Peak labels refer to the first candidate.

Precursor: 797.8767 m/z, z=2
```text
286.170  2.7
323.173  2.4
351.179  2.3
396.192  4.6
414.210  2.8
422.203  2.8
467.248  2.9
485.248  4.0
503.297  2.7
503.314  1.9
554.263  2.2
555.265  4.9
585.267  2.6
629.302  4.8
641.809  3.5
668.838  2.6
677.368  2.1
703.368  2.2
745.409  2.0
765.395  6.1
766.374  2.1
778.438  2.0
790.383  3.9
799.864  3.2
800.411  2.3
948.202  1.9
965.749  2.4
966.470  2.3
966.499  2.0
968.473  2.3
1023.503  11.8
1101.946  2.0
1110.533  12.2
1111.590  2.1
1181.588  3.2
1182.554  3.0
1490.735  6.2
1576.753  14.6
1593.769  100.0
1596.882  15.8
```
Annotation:
503.297 y4+
765.395 y6+
966.470 y9+
1110.533 y11+
641.809 y13++
396.192 b5-H2O+
554.263 b7-H2O+
Candidates, best first: {"GPSATASGGGSFDTLNR": "90%"}
Elemental formula: C65H103N21O26
Precursor mass error: +0.3 ppm
Share of listed intensity explained: 13%
Bonds covered: 5 of 16
Specificity: one end was not made by the enzyme
Stretches of unproven order: G1-A4, T5-A6, S7-G8, G9-S11, F12-D13, T14-R17

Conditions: Sample from Arabidopsis thaliana. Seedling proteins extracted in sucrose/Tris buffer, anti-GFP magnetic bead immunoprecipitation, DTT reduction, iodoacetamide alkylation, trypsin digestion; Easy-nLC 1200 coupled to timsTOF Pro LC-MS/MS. The sample: material: seedlings; time: 10 days; extract: anti-GFP immunoprecipitation. The protease here was trypsin. Note that the data were acquired on timsTOF Pro with CID fragmentation.